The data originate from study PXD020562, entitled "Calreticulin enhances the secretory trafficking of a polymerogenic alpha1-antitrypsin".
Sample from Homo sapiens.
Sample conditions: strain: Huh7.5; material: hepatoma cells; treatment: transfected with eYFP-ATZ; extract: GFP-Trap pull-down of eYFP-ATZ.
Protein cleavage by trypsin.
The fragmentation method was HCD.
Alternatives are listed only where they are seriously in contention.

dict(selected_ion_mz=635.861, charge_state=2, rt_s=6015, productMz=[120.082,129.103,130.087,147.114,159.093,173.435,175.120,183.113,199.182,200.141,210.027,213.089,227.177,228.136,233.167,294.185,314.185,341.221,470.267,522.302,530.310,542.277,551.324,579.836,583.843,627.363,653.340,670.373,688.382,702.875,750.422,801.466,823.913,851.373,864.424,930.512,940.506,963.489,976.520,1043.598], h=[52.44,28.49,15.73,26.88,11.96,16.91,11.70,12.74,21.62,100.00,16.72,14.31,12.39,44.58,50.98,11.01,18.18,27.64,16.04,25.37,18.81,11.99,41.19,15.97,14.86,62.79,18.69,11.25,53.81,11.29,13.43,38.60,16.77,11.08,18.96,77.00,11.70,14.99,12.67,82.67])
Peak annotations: imm F at 120.082 | y1-H2O at 129.103 | y1-NH3 at 130.087 | y1 at 147.114 | int(LL-CO) at 199.182 | a2 at 200.141 | int(LL) at 227.177 | b2 at 228.136 | y2 at 294.185 | b3 at 341.221 | b4 at 470.267 | y9²⁺ at 522.302 | y5 at 551.324 | y6-H2O at 670.373 | y6 at 688.382 | y7 at 801.466 | y8 at 930.512 | y9 at 1043.598
Interpretation: NLLEIHGSLFK (very high)
Modifications: none | Molecular formula: C59H95N15O16 | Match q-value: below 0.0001 | Organism: Homo sapiens